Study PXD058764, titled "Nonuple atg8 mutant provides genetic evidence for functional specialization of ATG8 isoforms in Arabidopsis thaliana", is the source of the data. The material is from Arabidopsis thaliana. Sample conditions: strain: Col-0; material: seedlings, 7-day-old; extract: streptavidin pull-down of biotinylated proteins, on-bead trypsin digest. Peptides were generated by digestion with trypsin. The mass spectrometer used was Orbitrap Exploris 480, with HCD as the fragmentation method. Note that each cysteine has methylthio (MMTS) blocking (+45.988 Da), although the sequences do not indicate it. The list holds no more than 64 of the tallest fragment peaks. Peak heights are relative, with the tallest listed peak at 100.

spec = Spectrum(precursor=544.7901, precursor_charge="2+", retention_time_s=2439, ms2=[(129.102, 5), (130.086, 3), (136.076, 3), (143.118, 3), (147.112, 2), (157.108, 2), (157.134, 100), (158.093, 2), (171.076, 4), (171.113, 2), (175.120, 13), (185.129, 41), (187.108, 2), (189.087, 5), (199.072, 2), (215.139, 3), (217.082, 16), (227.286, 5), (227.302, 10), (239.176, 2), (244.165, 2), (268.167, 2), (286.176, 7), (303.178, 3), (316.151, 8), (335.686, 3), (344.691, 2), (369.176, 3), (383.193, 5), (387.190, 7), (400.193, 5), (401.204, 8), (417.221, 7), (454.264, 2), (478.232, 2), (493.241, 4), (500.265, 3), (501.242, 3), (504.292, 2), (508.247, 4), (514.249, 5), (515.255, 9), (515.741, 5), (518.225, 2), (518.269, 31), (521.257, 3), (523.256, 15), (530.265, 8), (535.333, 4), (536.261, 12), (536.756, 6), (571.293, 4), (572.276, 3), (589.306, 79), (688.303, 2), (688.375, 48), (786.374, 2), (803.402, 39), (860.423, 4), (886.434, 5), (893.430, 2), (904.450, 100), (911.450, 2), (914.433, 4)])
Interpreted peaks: 175.12 is y1 +R; 303.18 is y2 +Q; 417.22 is y3 +N; 518.27 is y4 +T; 589.31 is y5 +A; 688.38 is y6 +V; 344.69 is y6++; 803.40 is y7 +D; 904.45 is y8 +T; 185.13 is b2 +AI; 286.18 is b3 +T; 401.20 is b4 +D; 157.11 is y1-H2O; 158.09 is y1-NH3; 400.19 is y3-NH3; 501.24 is y4-NH3; 571.29 is y5-H2O; 572.28 is y5-NH3; 335.69 is y6-H2O++; 786.37 is y7-NH3; 886.43 is y8-H2O; 268.17 is b3-H2O; 383.19 is b4-H2O; 157.13 is a2; 143.12 is internal VA-CO; 171.11 is internal VA; 189.09 is internal TD-CO; 199.07 is internal TD-H2O; 215.14 is internal IT; 217.08 is internal TD; 316.15 is internal TDV; 387.19 is internal TDVA
Top hit: AITDVATNQR (confidence 99%)
Modifications: none | Formula: C44H77N15O17 | Theoretical neutral mass: 1087.5622 Da | Intensity explained: 80% | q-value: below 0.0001 | Neutral mass: 1087.566 Da